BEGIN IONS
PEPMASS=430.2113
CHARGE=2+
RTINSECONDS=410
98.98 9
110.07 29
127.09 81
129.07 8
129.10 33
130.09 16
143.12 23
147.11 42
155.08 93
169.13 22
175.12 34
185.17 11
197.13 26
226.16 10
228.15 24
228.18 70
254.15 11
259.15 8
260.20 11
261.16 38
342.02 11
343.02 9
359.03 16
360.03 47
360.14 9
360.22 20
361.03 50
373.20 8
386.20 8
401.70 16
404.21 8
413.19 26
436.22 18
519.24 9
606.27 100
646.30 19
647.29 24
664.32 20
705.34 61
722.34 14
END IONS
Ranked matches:
- GPVSDQEK [near certain, 99%]
Modified residues: none | Molecular formula: C35H58N10O15 | Error: -0.3 ppm | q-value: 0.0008 | From protein: Diazepam-binding inhibitor-like 5 (A0A9L0S210) | Location: 18-25 | Taxon: Equus caballus | Measured neutral mass: 858.408 Da
Ion assignments:
ion	m/z
a2	127.09
y1-H2O	129.10
y1-NH3	130.09
y1	147.11
b2	155.08
int. PV-CO	169.13
int. PV	197.13
a3	226.16
b3	254.15
y3-H2O	386.20
y7(2+)	401.70
y3	404.21
y4	519.24
y5	606.27
y6	705.34

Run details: The sample was taken from Equus caballus. Ejaculates separated into seminal plasma and sperm pellet; proteins digested and analysed by Vanquish nanoLC with Orbitrap Exploris 240 in DDA mode; Sequest HT search against horse UniProt proteome, 1% FDR. Peptides were generated by digestion with trypsin. Fragment ions were generated by HCD.